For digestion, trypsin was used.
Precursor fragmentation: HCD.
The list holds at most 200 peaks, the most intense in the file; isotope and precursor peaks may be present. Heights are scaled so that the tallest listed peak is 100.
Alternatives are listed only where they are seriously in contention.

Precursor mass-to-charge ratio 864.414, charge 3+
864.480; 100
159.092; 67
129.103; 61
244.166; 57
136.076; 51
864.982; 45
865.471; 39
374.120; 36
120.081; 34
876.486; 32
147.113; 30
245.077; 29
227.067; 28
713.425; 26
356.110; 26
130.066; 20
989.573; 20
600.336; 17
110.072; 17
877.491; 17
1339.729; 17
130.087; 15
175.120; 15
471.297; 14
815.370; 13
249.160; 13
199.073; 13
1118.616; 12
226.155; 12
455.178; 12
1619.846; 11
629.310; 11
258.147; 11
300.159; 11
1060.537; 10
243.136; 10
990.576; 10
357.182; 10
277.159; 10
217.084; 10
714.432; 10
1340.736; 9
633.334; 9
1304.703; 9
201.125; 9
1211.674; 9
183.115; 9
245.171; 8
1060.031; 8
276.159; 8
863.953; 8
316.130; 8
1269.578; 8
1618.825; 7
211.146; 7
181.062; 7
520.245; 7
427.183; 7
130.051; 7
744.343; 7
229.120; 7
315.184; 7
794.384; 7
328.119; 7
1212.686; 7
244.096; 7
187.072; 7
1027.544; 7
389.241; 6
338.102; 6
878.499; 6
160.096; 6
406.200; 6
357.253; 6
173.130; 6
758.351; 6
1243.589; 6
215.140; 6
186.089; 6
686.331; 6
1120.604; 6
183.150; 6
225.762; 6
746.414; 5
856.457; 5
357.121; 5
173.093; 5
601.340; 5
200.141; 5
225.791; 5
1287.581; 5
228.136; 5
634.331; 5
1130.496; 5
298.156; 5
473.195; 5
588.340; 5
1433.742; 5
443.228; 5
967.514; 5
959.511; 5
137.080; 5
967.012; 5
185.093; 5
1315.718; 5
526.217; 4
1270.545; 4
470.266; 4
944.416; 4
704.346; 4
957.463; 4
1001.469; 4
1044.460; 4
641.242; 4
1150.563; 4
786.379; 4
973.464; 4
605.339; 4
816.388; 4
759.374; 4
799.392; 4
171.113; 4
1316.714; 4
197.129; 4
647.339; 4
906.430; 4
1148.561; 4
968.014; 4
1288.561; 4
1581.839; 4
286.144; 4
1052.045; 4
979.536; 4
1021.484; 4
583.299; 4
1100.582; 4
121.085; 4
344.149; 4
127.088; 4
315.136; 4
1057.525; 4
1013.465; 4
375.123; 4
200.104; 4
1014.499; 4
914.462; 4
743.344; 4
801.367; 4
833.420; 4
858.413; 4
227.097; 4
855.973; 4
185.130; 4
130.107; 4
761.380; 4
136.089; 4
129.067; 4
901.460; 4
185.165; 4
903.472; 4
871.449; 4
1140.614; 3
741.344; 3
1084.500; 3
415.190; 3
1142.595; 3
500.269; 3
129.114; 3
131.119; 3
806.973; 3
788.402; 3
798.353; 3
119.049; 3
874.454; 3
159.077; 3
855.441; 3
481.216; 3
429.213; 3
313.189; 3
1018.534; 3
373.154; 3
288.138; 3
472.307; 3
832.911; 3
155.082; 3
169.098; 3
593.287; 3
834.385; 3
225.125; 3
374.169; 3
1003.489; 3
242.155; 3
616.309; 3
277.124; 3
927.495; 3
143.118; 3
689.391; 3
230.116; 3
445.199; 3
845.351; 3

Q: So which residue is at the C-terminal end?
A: That is lysine (K).

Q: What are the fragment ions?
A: imm. W 159.092 | y1-H2O 129.103 | y2 244.166 | imm. Y 136.076 | b3 374.120 | y7 876.486 | y1 147.113 | b2 245.077 | b2-H2O 227.067 | y6 713.425 | b3-H2O 356.110 | y8 989.573 | y5 600.336 | y7 M+1 877.491 | y1-NH3 130.087 | y4 471.297 | y9 1118.616 | y2-H2O 226.155 | b4-H2O 455.178 | int(EVA) 300.159 | y17²⁺ M+1 1060.537 | int(EL) 243.136 | y8 M+1 990.576 | int(LEN) 357.182 | a2 217.084 | y6 M+1 714.432 | y10 1304.703 | int(EV-CO) 201.125 | y2 M+1 245.171 | y17²⁺ 1060.031 | int(EW) 316.130 | y13 1618.825 | int(LP) 211.146 | int(YLEN) 520.245 | int(EV) 229.120 | int(WK) 315.184 | int(EN) 244.096 | int(AD) 187.072 | y7 M+2 878.499 | imm. W M+1 160.096 | int(ELY) 406.200 | y3 357.253 | int(EL-CO) 215.140 | int(GQ) 186.089 | int(LP-CO) 183.150 | y5 M+1 601.340 | int(NL-CO) 200.141 | b11 1287.581 | int(NL) 228.136 | b4 473.195 | y11 1433.742 | int(KGQE) 443.228 | y15²⁺ M+1 967.514 | imm. Y M+1 137.080 | y15²⁺ 967.012 | b5-H2O 526.217 | b11-NH3 1270.545 | int(LENL) 470.266 | b6-H2O 641.242 | int(VA) 171.113 | y15²⁺ M+2 968.014 | int(VAD) 286.144 | y18-H2O²⁺ 1100.582 | int(DEV) 344.149 | b3 M+1 375.123 | prec-H2O³⁺ 858.413 | int(AD-CO) 159.077 | int(WEL) 429.213 | int(ADW) 373.154 | int(EW-CO) 288.138 | int(EL-H2O) 225.125 | int(VA-CO) 143.118 | a4 445.199 | b7 845.351

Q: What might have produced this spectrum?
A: EDEVADWKGQEWELYLENLPK
How sure: very strong, 99%
Alternatives: none found